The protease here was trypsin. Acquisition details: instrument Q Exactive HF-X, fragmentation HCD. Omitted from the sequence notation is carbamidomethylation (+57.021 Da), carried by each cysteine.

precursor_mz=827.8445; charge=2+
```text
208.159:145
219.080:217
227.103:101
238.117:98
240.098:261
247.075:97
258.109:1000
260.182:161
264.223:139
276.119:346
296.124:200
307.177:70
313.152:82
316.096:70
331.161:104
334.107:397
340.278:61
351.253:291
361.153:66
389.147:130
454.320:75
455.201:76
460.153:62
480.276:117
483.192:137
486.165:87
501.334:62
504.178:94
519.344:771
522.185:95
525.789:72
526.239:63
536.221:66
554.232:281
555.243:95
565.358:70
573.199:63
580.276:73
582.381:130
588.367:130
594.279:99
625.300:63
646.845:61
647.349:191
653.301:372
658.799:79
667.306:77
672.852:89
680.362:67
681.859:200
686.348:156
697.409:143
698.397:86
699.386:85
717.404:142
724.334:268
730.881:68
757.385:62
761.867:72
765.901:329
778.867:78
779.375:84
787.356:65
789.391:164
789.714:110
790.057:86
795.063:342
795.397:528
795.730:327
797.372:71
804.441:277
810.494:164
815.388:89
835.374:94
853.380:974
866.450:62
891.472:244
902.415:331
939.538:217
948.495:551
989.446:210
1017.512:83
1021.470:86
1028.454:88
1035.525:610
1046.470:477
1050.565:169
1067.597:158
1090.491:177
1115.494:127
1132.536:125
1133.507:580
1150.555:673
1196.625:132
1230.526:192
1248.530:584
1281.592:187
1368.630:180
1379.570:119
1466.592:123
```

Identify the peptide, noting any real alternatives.
STSMDSGSSES[Phospho]PASLK[Label:2H(4)] (99%)

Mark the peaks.
264.223 y2 | 351.253 y3 | 519.344 y5 | 686.348 y6 | 815.388 y7 | 902.415 y8 | 989.446 y9 | 1046.470 y10 | 1133.507 y11 | 1248.530 y12 | 1379.570 y13 | 1466.592 y14 | 276.119 b3 | 522.185 b5 | 501.334 y5-H2O | 588.367 y6-H3PO4 | 717.404 y7-H3PO4 | 797.372 y7-H2O | 804.441 y8-H3PO4 | 891.472 y9-H3PO4 | 948.495 y10-H3PO4 | 1028.454 y10-H2O | 1035.525 y11-H3PO4 | 1115.494 y11-H2O | 1150.555 y12-H3PO4 | 1230.526 y12-H2O | 1281.592 y13-H3PO4 | 1368.630 y14-H3PO4 | 258.109 b3-H2O | 389.147 b4-H2O | 504.178 b5-H2O | 219.080 int. SM | 247.075 int. MD | 316.096 int. SMD-H2O | 334.107 int. SMD

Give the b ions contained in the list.
b3 and b5.